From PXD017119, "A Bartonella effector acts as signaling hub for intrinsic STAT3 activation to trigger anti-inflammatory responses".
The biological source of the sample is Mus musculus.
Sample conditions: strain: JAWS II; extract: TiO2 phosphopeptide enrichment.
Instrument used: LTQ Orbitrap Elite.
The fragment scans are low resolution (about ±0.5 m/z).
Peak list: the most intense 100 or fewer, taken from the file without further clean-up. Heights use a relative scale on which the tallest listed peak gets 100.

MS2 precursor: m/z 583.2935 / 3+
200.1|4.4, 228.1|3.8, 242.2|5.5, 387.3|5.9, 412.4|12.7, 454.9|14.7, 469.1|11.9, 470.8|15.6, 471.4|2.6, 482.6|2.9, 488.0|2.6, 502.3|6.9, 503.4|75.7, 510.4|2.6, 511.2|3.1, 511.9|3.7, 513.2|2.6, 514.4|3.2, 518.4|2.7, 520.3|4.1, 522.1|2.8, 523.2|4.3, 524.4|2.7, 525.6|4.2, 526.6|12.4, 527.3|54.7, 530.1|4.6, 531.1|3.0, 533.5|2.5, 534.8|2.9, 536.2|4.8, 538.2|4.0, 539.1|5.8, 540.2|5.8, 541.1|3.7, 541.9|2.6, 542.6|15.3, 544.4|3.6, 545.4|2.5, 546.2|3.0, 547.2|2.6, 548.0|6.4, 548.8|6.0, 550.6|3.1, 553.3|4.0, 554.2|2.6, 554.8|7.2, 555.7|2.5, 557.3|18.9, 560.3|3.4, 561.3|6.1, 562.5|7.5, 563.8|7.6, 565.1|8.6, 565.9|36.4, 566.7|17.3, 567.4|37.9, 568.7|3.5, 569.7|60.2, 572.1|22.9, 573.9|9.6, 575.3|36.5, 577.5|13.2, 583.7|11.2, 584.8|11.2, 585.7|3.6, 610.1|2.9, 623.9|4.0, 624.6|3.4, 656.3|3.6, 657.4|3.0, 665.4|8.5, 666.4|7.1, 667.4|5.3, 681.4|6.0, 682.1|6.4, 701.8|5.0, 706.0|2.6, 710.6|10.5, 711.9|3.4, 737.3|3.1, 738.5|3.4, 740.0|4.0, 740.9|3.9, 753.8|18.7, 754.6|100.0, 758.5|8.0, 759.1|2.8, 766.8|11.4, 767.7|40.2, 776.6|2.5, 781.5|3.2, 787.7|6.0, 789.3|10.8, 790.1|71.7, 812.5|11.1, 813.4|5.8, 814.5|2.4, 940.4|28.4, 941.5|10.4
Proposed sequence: AAM[Oxidation]LNQVET[Phospho]HLLRR (fairly high); alternatively AAMLNQVET[Phospho]H[Oxidation]LLRR (very low)
Modified residues: oxidation on M3 and phosphorylation on T9 | Elemental formula: C70H123N24O24PS | Explained intensity: 22%
Ions assigned under the best match: 557.3 (y4), 567.4 (y9-H3PO4++), 577.5 (precursor-H2O+++), 738.5 (b13-H3PO4++), 754.6 (y12-H3PO4++), 790.1 (y13-H3PO4++)